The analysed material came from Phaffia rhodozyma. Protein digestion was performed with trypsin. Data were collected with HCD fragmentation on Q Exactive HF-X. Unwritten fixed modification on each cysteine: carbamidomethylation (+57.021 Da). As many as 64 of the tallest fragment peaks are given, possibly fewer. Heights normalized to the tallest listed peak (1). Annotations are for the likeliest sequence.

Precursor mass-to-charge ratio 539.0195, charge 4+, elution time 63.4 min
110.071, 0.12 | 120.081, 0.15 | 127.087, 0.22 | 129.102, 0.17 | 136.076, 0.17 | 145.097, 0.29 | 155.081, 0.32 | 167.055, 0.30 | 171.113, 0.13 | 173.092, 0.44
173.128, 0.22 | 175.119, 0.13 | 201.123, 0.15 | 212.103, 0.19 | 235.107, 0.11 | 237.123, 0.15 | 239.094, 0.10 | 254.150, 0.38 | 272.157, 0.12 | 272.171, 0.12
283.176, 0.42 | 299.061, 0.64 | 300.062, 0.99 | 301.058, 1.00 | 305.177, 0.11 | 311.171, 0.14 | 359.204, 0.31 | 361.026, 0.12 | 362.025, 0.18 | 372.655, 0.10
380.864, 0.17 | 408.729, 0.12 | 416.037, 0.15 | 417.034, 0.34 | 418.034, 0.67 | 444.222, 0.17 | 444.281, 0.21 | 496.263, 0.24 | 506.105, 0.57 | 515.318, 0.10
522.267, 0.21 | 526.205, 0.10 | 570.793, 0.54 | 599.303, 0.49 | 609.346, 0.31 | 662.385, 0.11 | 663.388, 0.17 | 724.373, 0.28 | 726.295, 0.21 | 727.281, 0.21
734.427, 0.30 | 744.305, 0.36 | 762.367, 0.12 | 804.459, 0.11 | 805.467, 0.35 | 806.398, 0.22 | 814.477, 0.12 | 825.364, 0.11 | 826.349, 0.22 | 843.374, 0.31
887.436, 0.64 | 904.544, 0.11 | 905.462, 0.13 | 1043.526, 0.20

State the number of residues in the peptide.
The peptide has 19 residues.

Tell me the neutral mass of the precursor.
2152.049 Da = 4 × (m/z − 1.00728).

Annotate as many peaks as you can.
y1 +R = 175.119; y2 +P = 272.171; y3 +S = 359.204; y4 +H = 496.263; y5 +I = 609.346; y5++ = 305.177; y6 +D = 724.373; y7 +Y = 887.436; y7++ = 444.222; y9 +GV = 1043.526; y9++ = 522.267; y10++ +P = 570.793; y10+++ = 380.864; y11++ +G = 599.303; b6 = 744.305; b6++ = 372.655; b7 +V = 843.374; b4-NH3 = 526.205; b6-H2O = 726.295; b6-NH3 = 727.281; b7-H2O = 825.364; b7-NH3 = 826.349; internal-GPG = 212.103; internal-PGV = 254.150; internal-GPGV = 311.171; imm H = 110.071; imm Y = 136.076

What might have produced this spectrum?
QHNYSNVIGPGVYDIHSPR (secure)
Apparently also in the isolation window: ATVAAFAPLSK/2 at m/z 538.31, with b2 = 173.092; y4 = 444.281; y5 = 515.318; y6 = 662.385; y8 = 804.459